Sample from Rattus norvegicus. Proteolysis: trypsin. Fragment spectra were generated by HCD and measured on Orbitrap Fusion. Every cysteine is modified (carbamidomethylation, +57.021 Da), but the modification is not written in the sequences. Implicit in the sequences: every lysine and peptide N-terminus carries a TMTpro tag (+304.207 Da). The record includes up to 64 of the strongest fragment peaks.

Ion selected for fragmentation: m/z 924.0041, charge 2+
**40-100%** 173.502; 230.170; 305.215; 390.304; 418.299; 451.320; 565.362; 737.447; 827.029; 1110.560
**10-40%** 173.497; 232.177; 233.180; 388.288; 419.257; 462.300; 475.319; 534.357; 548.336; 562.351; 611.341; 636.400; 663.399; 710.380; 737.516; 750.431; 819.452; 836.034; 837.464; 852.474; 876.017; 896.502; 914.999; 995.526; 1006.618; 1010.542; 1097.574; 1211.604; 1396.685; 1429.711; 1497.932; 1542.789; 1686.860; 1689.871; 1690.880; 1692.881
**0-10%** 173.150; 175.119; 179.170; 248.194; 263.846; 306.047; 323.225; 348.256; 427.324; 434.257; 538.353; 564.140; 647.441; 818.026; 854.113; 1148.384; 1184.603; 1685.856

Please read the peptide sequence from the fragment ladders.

Given a precursor m/z of 924.0041 and a charge of 2+, the neutral mass equals 1845.994 Da.

With water plus a proton (19.018) as the starting point, the y ladder from the C-terminus reads:
y1 451.320: +432.302 = K(+304.21)
y2 565.362: +114.042 = N
y3 636.400: +71.038 = A
y4 737.447: +101.047 = T
y5 852.474: +115.027 = D
y7 1010.542: +158.068 = tentatively A + S, or G + T, order unknown
y8 1097.574: +87.032 = S
y9 1184.603: +87.029 = S
y(n) 1429.711: +245.108 = a stretch that the mass alone does not identify
Delta mass, final y ion to intact peptide (MH+): 417.29 = L/I with the terminal +304.21

b ions read from the N-terminal end; the starting point is a proton (1.007):
b1 418.299: +417.292 = L/I with the terminal +304.21
b2 475.319: +57.020 = G
b3 562.351: +87.032 = S
b4 663.399: +101.048 = T
b5 750.431: +87.032 = S
b6 837.464: +87.033 = S
b8 995.526: +158.062 = tentatively A + S, or G + T, order unknown
b9 1110.560: +115.034 = D
b10 1211.604: +101.044 = T
b12 1396.685: +185.081 = tentatively A + N, or G + Q, order unknown
What remains between the final b ion and the whole peptide (MH+, less water)? 432.31 = K(+304.21)

Partial sequence: LGSTSS[gap 158.062]DTANK. L is written for L/I.

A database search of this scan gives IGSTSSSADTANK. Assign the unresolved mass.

158.062: SA, 158.069 by calculation
Peptide mass: 1845.993 Da (calculated).

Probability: 99%
Fragment matches: 418.299 b1, 305.215 cleaved tag, 451.320 y1, 565.362 y2, 390.304 a1, 737.447 y4, 1110.560 b9, 475.319 b2, 562.351 b3, 636.400 y3, 1429.711 y12, 852.474 y5, 1396.685 b12, 750.431 b5, 1010.542 y7, 1211.604 b10, 548.336 y2-NH3, 534.357 a3, 819.452 b6-H2O, 663.399 b4, 837.464 b6, 995.526 b8, 1097.574 y8, 914.999 parent-H2O^2+, 1184.603 y9